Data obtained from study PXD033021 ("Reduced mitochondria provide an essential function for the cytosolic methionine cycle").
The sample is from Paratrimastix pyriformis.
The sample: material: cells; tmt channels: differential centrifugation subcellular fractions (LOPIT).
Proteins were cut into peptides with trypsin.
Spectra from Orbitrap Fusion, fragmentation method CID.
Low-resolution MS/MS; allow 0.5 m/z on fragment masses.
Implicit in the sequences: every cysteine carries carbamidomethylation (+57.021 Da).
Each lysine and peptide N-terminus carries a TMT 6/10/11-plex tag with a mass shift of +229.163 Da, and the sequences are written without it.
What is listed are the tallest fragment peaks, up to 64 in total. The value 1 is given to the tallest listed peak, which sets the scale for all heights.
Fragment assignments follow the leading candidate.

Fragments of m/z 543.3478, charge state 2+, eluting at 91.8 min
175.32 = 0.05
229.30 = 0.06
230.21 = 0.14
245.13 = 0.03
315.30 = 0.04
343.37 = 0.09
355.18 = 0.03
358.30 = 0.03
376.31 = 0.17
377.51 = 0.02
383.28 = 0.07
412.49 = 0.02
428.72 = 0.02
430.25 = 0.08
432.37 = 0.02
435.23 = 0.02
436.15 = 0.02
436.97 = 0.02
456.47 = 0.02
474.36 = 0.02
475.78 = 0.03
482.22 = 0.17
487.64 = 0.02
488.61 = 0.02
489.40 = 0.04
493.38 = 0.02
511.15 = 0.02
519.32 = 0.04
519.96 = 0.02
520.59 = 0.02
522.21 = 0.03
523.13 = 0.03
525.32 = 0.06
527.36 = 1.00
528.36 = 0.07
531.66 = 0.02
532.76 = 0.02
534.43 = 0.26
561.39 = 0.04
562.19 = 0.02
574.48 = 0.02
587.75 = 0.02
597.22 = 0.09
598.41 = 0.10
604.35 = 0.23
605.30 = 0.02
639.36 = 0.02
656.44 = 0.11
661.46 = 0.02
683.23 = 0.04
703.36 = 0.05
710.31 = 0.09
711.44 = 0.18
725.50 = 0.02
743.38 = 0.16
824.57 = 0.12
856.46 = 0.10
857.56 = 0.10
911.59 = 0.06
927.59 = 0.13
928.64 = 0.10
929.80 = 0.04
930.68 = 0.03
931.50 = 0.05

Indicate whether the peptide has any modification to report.
No reportable modification.

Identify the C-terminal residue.
Residue: arginine (R).

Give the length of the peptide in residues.
The peptide is 8 residues long.

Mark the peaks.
{"y6": 656.44, "y7": 743.38, "b1": 343.37, "b2": 430.25, "b3": 527.36, "b4": 598.41, "b5": 711.44, "b6": 824.57, "b7": 911.59, "y2-NH3": 245.13, "y3-NH3": 358.30, "y7-H2O": 725.50, "a1": 315.30, "prec-H2O++": 534.43, "b3 isotope": 528.36}

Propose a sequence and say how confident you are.
LSPALLSR
Confidence: 99%

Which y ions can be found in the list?
y6 and y7.

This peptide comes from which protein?
Peptidase M28 domain-containing protein (PAPYR_2383, A0ABQ8US22), residues 368 to 375.

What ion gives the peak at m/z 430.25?
Peak m/z 430.25 -> b2: the first 2 residues (LS), charge 1+.

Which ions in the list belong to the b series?
b1, b2, b3, b4, b5, b6 and b7.